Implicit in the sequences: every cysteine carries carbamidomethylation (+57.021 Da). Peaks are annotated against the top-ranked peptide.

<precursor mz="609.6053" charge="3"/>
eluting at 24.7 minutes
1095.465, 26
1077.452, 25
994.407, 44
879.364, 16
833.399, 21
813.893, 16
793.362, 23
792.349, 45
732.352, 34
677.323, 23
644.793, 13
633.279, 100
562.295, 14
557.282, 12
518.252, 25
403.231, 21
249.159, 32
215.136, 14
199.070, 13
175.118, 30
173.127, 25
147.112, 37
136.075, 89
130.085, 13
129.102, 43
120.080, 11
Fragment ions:
mz,ion
136.075,Y immonium
175.118,y1
403.231,y3
518.252,y4
562.295,b4
633.279,y5
677.323,b5
732.352,y6
792.349,b6
833.399,y7
994.407,b8
1077.452,b9-H2O
1095.465,b9
Putative peptide: RYLEDDSDTVDDVER [high, 99%]
Modified residues: none
Monoisotopic mass: 1825.7966 Da
Mass error: -1.4 ppm
Share of listed intensity explained: 65%
Bonds covered: 9 of 14
From protein: CCR4-NOT transcription complex subunit 4 (ntl-4, W6RTE4)
Residues whose order the peaks leave open: R1-E4, S7-D8, V13-E14

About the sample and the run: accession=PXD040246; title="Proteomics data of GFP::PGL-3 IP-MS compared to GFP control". The sample is from Caenorhabditis elegans. Experimental condition: material: embryos; treatment: heat stress (26 °C); extract: GFP-Trap immunoprecipitation. Protease: trypsin. Instrument used: Orbitrap Exploris 480. Fragmentation used: HCD.